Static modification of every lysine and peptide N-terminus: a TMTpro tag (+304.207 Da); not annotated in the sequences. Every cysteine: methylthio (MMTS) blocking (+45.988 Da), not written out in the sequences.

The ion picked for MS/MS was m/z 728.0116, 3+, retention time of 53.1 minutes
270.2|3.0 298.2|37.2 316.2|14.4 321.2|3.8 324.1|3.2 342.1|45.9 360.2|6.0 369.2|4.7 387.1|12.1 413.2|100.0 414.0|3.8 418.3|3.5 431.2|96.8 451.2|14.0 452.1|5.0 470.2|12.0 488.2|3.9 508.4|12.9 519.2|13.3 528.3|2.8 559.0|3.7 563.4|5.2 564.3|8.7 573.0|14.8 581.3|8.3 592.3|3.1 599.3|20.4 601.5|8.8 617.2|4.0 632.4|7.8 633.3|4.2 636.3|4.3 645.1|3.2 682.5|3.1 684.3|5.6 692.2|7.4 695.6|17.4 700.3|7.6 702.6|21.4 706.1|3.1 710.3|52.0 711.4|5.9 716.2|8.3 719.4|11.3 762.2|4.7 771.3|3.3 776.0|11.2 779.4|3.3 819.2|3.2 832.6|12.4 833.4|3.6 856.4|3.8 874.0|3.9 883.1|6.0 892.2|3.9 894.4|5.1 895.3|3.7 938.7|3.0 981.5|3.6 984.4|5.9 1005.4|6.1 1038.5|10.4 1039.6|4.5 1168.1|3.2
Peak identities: 418.3 [y3]; 519.2 [y4]; 632.4 [y5]; 779.4 [y6]; 894.4 [y7]; 981.5 [y8]; 1038.5 [y9]; 451.2 [b5^2]; 508.4 [b6^2]; 573.0 [b7^2]; 601.5 [b8^2]; 702.6 [b10^2]; 776.0 [b11^2]; 832.6 [b12^2]; 883.1 [b13^2]; 633.3 [y5 13C]; 895.3 [y7 13C]; 1039.6 [y9 13C]
Peptide: HSLEEDEGSDFITENR
Reliability: very high, 99%
Mass error: -0.8 ppm
Share of listed intensity explained: 22%
Protein: Gamma-taxilin (TXLNG, Q9NUQ3)
Organism: Homo sapiens

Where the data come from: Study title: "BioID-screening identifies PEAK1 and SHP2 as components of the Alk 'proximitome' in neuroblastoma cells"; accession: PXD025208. Biological source: Homo sapiens. The sample: strain: neuroblastoma cell line expressing inducible ALK-BirA*; material: cells; extract: streptavidin pull-down of biotinylated proteins. The proteins were cleaved with trypsin. Mass spectrometer Orbitrap Fusion Lumos, fragmentation CID. The fragment scans are low resolution (about ±0.5 m/z).